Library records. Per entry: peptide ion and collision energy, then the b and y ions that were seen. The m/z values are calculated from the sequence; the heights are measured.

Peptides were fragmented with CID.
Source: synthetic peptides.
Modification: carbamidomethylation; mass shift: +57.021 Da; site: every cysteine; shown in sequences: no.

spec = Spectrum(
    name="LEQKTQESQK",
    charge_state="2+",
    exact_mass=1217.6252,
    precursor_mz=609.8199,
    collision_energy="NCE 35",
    peaks={243.134: (158, "b2+"), 275.171: (35, "y2+"), 362.203: (333, "y3+"), 371.193: (193, "b3+"), 424.727: (35, "y7++"), 472.738: (70, "b8++"), 488.757: (648, "y8++"), 491.246: (175, "y4+"), 499.287: (88, "b4+"), 536.767: (53, "b9++"), 553.278: (158, "y9++"), 600.335: (719, "b5+"), 619.305: (105, "y5+"), 720.352: (999, "y6+"), 728.394: (70, "b6+"), 848.447: (473, "y7+"), 857.436: (210, "b7+"), 944.468: (53, "b8+"), 976.506: (228, "y8+"), 1072.527: (123, "b9+")}
)

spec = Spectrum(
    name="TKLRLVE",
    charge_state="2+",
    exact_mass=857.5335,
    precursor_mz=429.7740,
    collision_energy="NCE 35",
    peaks={148.060: (90, "y1+"), 230.150: (150, "b2+"), 247.129: (40, "y2+"), 306.713: (20, "b5++"), 343.234: (40, "b3+"), 356.247: (749, "b6++"), 360.213: (30, "y3+"), 379.250: (140, "y6++"), 499.335: (50, "b4+"), 516.314: (150, "y4+"), 612.419: (70, "b5+"), 629.398: (999, "y5+"), 711.488: (240, "b6+")}
)

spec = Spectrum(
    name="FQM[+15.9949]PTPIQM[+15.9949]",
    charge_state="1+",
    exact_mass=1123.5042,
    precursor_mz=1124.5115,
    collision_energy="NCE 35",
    peaks={423.170: (40, "b3+"), 504.249: (819, "y4+"), 605.296: (30, "y5+"), 621.270: (80, "b5+"), 702.349: (999, "y6+"), 831.407: (619, "b7+"), 849.384: (380, "y7+"), 959.466: (639, "b8+"), 977.443: (10, "y8+")}
)

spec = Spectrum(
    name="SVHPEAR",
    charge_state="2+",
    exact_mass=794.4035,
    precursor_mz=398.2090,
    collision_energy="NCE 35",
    peaks={187.108: (20, "b2+"), 236.629: (20, "y4++"), 246.156: (120, "y2+"), 305.159: (999, "y5++"), 324.167: (290, "b3+"), 354.693: (20, "y6++"), 375.199: (20, "y3+"), 472.251: (639, "y4+"), 550.262: (70, "b5+"), 609.310: (110, "y5+")}
)